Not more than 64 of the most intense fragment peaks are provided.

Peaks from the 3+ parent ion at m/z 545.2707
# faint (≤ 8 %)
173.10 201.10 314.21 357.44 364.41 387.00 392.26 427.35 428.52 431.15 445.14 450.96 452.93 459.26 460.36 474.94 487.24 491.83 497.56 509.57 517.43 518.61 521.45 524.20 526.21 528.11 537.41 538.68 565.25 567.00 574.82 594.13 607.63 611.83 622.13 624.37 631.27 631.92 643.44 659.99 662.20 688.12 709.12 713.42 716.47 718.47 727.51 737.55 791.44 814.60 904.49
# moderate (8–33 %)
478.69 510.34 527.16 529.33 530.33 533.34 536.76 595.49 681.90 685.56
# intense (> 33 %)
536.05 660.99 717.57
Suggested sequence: AELMLQEADKIGC(cam)R
Confidence: 99%
Alternative assignments: none in contention
Theoretical neutral mass: 1632.7964 Da | Matched intensity: 39% | Cleavages seen: 5 of 13 | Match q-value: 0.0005 | Residues the ladder does not order: A1-E2, L5-Q6, E7-I11, G12-R14
Peak labels: y3 (392.26) | y8++ (474.94) | y10++ (595.49) | y11++ (660.99) | y12++ (717.57) | y12+++ (478.69) | b2 (201.10) | b3 (314.21) | b4 (445.14) | a2 (173.10)

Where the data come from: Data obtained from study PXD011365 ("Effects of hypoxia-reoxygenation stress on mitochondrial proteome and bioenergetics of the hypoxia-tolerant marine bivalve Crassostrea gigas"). The sample comes from Magallana gigas. Experimental condition: material: gill mitochondria; extract: phosphoprotein-enriched mitochondrial proteins. Digestion of the proteins employed trypsin. The fragment scans are low resolution (about ±0.5 m/z).